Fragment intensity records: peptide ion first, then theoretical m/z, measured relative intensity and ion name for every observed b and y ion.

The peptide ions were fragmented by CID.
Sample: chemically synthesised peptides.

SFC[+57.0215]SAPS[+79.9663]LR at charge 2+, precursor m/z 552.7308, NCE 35
175.119 3 y1
235.108 12 b2
276.631 1 y4++
288.203 7 y2
312.149 1 y5++
395.138 21 b3
435.681 100 y7++
455.201 40 y3
482.170 7 b4
509.215 7 y8++
623.291 16 y5
650.260 3 b6
710.323 49 y6
870.354 23 y7
930.343 2 b8

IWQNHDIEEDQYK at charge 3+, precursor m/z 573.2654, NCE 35
300.171 20 b2
310.176 2 y2
340.169 1 b5++
397.683 11 b6++
406.177 2 y6++
428.229 3 b3
438.235 3 y3
454.225 6 b7++
462.719 2 y7++
518.746 7 b8++
520.233 2 y8++
542.272 1 b4
553.262 6 y4
588.762 5 y9++
640.781 4 b10++
645.784 19 y10++
682.304 14 y5
704.810 2 b11++
709.813 100 y11++
786.342 3 b12++
794.358 13 b6
802.852 81 y12++
811.347 18 y6
907.442 3 b7
924.431 5 y7
1039.458 2 y8

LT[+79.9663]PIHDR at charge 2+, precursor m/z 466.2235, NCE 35
175.119 14 y1
290.146 6 y2
295.105 34 b2
319.174 50 y5++
379.168 2 b6++
392.158 2 b3
409.681 9 y6++
427.205 20 y3
505.242 2 b4
540.289 5 y4
637.342 100 y5
642.301 3 b5
757.328 5 b6

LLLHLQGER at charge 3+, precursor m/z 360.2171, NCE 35
175.119 1 y1
227.175 10 b2
301.666 1 y5++
370.196 3 y6++
426.738 100 y7++
483.280 23 y8++
602.326 3 y5

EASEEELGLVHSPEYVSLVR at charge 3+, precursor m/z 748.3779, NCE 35
274.187 2 y2
368.721 3 y6++
387.271 3 y3
417.162 3 b4
433.243 2 y7++
474.303 13 y4
481.769 9 y8++
525.285 5 y9++
546.204 3 b5
573.372 11 y5
593.814 37 y10++
597.786 2 b11++
641.302 5 b12++
643.349 46 y11++
675.247 13 b6
689.828 6 b13++
699.891 29 y12++
728.401 100 y13++
736.435 25 y6
754.349 2 b14++
784.943 50 y14++
788.331 6 b7
835.881 5 b15++
845.352 3 b8
849.465 58 y15++
865.478 3 y7
885.415 4 b16++
913.986 53 y16++
928.931 2 b17++
958.436 4 b9
962.531 11 y8
978.507 11 y17++
1022.023 33 y18++
1035.007 4 b19++
1049.563 8 y9
1057.505 4 b10
1186.621 2 y10
1194.564 1 b11

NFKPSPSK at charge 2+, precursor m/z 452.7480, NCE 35
147.113 4 y1
234.145 40 y2
262.119 17 b2
322.192 6 y6++
331.198 9 y3
390.214 4 b3
395.727 19 y7++
418.230 2 y4
515.282 100 y5
574.298 6 b5
643.377 43 y6
758.383 9 b7
790.446 4 y7